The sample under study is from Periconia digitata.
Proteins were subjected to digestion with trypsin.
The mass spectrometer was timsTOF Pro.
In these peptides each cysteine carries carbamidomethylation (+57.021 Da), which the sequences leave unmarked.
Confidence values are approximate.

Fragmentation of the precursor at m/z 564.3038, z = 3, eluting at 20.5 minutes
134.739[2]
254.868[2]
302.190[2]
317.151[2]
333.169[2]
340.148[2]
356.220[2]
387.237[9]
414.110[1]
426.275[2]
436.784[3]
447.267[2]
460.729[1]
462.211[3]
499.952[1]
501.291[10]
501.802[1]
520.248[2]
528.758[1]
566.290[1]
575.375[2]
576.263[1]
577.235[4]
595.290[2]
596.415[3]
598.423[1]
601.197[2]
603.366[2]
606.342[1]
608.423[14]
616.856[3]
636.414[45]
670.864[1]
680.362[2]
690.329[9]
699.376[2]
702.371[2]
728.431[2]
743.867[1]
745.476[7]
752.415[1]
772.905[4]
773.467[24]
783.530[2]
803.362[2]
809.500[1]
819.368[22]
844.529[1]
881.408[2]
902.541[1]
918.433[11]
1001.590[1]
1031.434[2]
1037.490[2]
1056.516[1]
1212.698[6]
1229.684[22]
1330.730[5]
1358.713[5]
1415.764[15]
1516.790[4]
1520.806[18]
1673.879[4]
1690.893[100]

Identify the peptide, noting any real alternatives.
  GIVRPIHVELDEGEK | 0.99

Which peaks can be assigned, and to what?
333.17	y(3)
462.21	y(4)
577.24	y(5)
690.33	y(6)
819.37	y(7)
918.43	y(8)
1520.81	y(13)
426.28	b(4)
636.41	b(6)
773.47	b(7)
387.24	b(7)²⁺
436.78	b(8)²⁺
1001.59	b(9)
501.29	b(9)²⁺
1229.68	b(11)
1358.71	b(12)
1415.76	b(13)
772.91	b(14)²⁺
1037.49	y(9)-H2O
702.37	y(12)-H2O²⁺
606.34	b(11)-H2O²⁺
670.86	b(12)-H2O²⁺
699.38	b(13)-H2O²⁺
608.42	a(6)
745.48	a(7)
1330.73	a(12)
1690.89	precursor
447.27	PIHV internal

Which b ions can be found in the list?
b4, b6, b7, b8, b9, b11, b12, b13 and b14.

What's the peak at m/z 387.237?
Assignment for m/z 387.237: b(7)²⁺, i.e. the first 7 residues (GIVRPIH), charge 2+.

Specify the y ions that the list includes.
y3, y4, y5, y6, y7, y8 and y13.

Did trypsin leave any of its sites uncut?
Zero.